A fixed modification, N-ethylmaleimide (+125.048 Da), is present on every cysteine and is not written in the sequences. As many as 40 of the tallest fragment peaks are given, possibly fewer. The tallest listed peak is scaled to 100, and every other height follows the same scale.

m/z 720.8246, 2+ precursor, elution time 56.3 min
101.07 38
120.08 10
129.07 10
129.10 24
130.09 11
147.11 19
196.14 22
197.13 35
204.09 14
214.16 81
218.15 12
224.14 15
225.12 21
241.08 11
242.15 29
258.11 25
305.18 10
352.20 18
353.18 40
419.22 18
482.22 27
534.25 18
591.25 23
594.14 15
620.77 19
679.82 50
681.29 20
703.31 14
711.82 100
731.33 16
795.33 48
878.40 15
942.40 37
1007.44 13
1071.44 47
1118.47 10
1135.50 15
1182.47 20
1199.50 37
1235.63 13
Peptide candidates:
1. QIQEFNM[Oxidation]DNSAK: secure
PTMs: oxidation on M7 | Chemical formula: C59H93N17O23S | Mass error: -0.3 ppm | Explained intensity: 80% | Bond coverage: 10 of 11 | Protein: Chromatin-remodeling complex ATPase chain Iswi (Iswi, Q24368) | Protein positions: 489-500 | Species: Drosophila melanogaster | Observed mass: 1439.635 Da | Stretches of unproven order: Q1-I2
Assignments: y1 at 147.11 | y2 at 218.15 | y3 at 305.18 | y4 at 419.22 | y5 at 534.25 | y6 at 681.29 | y7 at 795.33 | y8 at 942.40 | y9 at 1071.44 | y10 at 1199.50 | b2 at 242.15 | y1-H2O at 129.10 | y1-NH3 at 130.09 | y7-CH4SO at 731.33 | y8-CH4SO at 878.40 | y9-CH4SO at 1007.44 | y10-CH4SO at 1135.50 | y10-NH3 at 1182.47 | y10-H2O²⁺ at 591.25 | b2-H2O at 224.14 | b2-NH3 at 225.12 | b3-H2O at 352.20 | b3-NH3 at 353.18 | b4-NH3 at 482.22 | b9-H2O at 1118.47 | a1 at 101.07 | a2 at 214.16 | precursor-H2O²⁺ at 711.82 | internal QE at 258.11 | imm F at 120.08

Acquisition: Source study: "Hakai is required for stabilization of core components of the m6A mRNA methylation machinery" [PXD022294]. The sample derives from Drosophila melanogaster. Conditions of this sample: strain: S2R+; material: cells; genotype: control knockdown (lacZ dsRNA). Peptides were produced with trypsin as the protease. Tandem mass spectra were obtained on Q Exactive Plus by means of HCD fragmentation.